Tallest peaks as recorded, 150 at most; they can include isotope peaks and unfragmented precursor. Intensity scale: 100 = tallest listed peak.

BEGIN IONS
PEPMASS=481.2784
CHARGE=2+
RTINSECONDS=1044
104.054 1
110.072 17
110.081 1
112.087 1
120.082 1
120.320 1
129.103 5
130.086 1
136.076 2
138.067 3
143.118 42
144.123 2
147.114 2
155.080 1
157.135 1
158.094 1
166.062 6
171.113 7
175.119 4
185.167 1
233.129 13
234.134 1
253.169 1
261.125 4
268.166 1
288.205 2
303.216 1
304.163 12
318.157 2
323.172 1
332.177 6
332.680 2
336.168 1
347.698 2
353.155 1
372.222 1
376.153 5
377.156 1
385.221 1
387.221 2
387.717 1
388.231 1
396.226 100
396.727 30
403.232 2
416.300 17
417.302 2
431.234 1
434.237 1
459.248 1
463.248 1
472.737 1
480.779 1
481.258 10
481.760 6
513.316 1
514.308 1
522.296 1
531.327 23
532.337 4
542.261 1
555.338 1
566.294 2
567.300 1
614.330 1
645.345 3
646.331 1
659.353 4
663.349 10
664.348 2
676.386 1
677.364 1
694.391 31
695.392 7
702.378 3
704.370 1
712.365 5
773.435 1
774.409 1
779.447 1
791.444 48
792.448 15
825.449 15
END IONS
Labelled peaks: 147.114 [y1 +K] | 303.216 [y2 +R] | 416.300 [y3 +L] | 531.327 [y4 +D] | 694.391 [y5 +Y] | 347.698 [y5++] | 791.444 [y6 +P] | 396.226 [y6++] | 171.113 [b2 +GI] | 268.166 [b3 +P] | 431.234 [b4 +Y] | 129.103 [y1-H2O] | 130.086 [y1-NH3] | 513.316 [y4-H2O] | 676.386 [y5-H2O] | 677.364 [y5-NH3] | 773.435 [y6-H2O] | 387.221 [y6-H2O++] | 387.717 [y6-NH3++] | 143.118 [a2] | 233.129 [int(PY-CO)] | 261.125 [int(PY)] | 376.153 [int(PYD)] | 385.221 [int(DLR)] | 112.087 [immonium R-NH3] | 136.076 [immonium Y] | 144.123 [a2 iso1] | 234.134 [int(PY-CO) iso1] | 377.156 [int(PYD) iso1] | 396.727 [y6++ iso1] | 417.302 [y3 iso1] | 695.392 [y5 iso1] | 792.448 [y6 iso1]
Peptide call: GIPYDLRK - high, 99%
PTMs: none; Calculated mass: 960.5393 Da; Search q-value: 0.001; Protein: NADH-quinone oxidoreductase subunit D (nuoD, A0A1M6KVT4); Cleavage: one end was not made by the enzyme

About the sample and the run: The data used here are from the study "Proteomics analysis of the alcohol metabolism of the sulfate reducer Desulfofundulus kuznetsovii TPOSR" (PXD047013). Source species: Desulfofundulus sp. TPOSR. Sample details: strain: TPOSR (DSM 110707); genome: GCF_011393055.1; material: cells; treatment: lactate (20 mM) as electron donor; time: mid-exponential phase. For digestion, trypsin was used. Tandem mass spectra were obtained on Orbitrap Exploris 480 by means of HCD fragmentation.